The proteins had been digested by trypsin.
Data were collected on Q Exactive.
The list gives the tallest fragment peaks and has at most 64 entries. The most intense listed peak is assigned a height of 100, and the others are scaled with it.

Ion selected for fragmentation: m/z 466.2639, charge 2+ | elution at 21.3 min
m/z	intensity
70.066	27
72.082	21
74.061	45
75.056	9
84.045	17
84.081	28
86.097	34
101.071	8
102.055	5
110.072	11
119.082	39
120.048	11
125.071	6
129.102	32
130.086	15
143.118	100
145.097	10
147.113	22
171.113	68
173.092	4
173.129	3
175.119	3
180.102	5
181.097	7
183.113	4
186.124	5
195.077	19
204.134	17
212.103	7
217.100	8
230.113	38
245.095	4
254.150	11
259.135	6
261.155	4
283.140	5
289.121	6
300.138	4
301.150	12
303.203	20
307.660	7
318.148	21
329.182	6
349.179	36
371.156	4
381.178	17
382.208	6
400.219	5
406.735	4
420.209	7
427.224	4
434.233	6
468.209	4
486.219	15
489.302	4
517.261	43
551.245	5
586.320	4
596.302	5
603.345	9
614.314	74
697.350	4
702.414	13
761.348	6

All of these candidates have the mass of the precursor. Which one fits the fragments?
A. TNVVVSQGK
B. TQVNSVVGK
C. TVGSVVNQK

The answer is B, TQVNSVVGK.

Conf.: 0.99
Interpreted peaks:
ion	m/z
imm. V	72.082
a1	74.061
imm. Q-17	84.045
imm. K-17	84.081
imm. Q	101.071
y1-18	129.102
y1-17	130.086
y1	147.113
y2-18	186.124
y2	204.134
b2-18	212.103
b2	230.113
int(VNS-18)	283.140
int(VNS)	301.150
y3	303.203
b3	329.182
int(VNSV)	400.219
y8-18^2	406.735
y5	489.302
y6-17	586.320
y6	603.345
y7	702.414
Apparently also in the isolation window: GIM[Oxidation]PPGSEK, charge 2, m/z 466.23; its peaks: b2 171.113, b3 318.148, y4 420.209, y5 517.261, y6 614.314, y7 761.348